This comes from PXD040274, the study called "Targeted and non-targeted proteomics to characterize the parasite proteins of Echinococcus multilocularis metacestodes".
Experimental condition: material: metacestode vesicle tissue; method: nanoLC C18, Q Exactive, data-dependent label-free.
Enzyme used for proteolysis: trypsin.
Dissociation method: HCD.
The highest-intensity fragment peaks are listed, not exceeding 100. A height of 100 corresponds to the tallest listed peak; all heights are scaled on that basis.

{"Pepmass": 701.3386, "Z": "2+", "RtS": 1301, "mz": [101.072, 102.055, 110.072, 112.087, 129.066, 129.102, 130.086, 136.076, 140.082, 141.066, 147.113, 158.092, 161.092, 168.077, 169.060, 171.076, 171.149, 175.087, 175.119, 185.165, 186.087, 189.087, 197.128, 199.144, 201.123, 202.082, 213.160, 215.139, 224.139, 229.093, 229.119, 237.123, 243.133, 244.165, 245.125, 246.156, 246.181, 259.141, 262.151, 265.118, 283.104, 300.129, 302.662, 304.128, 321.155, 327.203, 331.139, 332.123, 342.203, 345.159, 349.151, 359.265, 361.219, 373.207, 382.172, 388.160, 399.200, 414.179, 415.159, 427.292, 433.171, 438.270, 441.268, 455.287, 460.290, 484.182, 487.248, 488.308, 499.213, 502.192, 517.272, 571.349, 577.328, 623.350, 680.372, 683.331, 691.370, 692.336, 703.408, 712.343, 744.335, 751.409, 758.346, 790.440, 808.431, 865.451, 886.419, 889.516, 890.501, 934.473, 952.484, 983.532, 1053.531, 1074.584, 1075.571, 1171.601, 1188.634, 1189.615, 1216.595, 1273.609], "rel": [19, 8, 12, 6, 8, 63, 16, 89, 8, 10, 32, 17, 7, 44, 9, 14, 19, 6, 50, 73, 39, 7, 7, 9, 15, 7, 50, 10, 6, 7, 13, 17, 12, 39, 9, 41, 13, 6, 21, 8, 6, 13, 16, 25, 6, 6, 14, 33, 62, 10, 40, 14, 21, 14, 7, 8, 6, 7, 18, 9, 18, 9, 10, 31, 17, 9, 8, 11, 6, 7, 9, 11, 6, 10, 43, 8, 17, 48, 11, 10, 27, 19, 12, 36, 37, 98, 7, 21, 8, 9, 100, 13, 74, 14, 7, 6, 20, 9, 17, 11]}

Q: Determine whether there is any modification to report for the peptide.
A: No, nothing to report.

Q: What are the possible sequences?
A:
1) QGYTSGGAGYVVSR (99%)

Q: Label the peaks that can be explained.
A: 101.07: a1; 112.09: imm. R-17; 129.07: internal GA; 136.08: imm. Y; 158.09: a2; 161.09: internal TS-28; 168.08: b2-18; 169.06: b2-17; 171.08: internal TS-18; 171.15: internal VV-28; 175.12: y1; 186.09: b2; 189.09: internal TS; 199.14: internal VV; 202.08: internal SGG; 237.12: internal YT-28; 245.13: y2-17; 262.15: y2; 265.12: internal YT; 321.16: a3; 331.14: b3-18; 332.12: b3-17; 349.15: b3; 361.22: y3; 433.17: b4-17; 460.29: y4; 623.35: y5; 680.37: y6; 692.34: parent-18^2; 751.41: y7; 808.43: y8; 865.45: y9; 934.47: y10-18; 952.48: y10; 1053.53: y11; 1216.60: y12; 1273.61: y13